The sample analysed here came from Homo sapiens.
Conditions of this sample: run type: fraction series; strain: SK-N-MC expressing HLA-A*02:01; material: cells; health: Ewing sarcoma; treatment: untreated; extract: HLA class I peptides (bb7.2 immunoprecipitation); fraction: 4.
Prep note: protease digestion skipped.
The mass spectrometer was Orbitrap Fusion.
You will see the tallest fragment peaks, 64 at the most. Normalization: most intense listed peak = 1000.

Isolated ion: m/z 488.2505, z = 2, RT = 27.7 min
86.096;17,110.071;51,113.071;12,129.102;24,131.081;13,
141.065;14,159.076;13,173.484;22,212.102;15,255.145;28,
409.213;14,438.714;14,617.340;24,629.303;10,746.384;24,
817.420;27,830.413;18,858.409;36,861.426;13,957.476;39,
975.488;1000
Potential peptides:
1. GTAEKSFHV, 0.99
PTMs: none | Mass error: +4.4 ppm | Explained intensity: 89% | Bonds covered: 5 of 8 | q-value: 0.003 | Protein: Hemicentin-1 (HMCN1, Q96RW7) | Protein positions: 1625-1633 | Stretches of unproven order: G1-T2, K5-F7
Fragment assignments: 975.488 is prec+, 110.071 is H immonium, 858.409 is b8+, 255.145 is y2+, 817.420 is y7+, 617.340 is y5+, 746.384 is y6+, 830.413 is a8+, 212.102 is b3-H2O+, 141.065 is b2-H2O+, 409.213 is y7++, 131.081 is a2+, 159.076 is b2+